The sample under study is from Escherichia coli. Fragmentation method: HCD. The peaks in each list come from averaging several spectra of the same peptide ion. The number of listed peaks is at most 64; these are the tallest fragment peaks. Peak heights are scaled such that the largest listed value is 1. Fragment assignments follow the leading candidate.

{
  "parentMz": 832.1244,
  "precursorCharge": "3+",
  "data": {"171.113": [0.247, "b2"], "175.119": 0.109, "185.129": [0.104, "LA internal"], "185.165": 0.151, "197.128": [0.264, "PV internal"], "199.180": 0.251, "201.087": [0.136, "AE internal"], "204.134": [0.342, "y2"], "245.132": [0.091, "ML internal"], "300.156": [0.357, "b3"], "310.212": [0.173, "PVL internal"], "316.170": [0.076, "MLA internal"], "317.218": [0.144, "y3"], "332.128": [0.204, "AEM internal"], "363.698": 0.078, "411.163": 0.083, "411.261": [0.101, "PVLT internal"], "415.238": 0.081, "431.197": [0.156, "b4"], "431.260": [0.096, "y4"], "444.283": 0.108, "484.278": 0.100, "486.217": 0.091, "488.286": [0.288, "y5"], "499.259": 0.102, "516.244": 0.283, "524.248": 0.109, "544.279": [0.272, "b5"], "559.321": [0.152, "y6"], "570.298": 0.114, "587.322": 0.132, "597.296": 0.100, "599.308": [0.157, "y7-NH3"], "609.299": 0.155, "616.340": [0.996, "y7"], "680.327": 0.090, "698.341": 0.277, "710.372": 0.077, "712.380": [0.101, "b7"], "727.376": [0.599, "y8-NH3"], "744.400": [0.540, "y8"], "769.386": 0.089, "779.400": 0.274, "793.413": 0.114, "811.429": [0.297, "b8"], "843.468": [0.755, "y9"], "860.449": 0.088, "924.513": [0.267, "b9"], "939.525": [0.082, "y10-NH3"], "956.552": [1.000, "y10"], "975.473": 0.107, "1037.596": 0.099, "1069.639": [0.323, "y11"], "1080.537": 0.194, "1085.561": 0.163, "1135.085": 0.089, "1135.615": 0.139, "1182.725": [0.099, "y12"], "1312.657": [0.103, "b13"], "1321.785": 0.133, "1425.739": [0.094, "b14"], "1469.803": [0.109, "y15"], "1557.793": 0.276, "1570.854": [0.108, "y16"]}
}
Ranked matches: {"VAEMLAPVLTGN(deam)DLILVQGAGNIGK": "very strong"}
Modified residues: deamidation on N12 | Share of listed intensity explained: 67% | Cleavages seen: 19 of 24 | Taxon: Escherichia coli | Order not shown by the fragments: V1-A2, A6-P7, G11-D13, G24-K25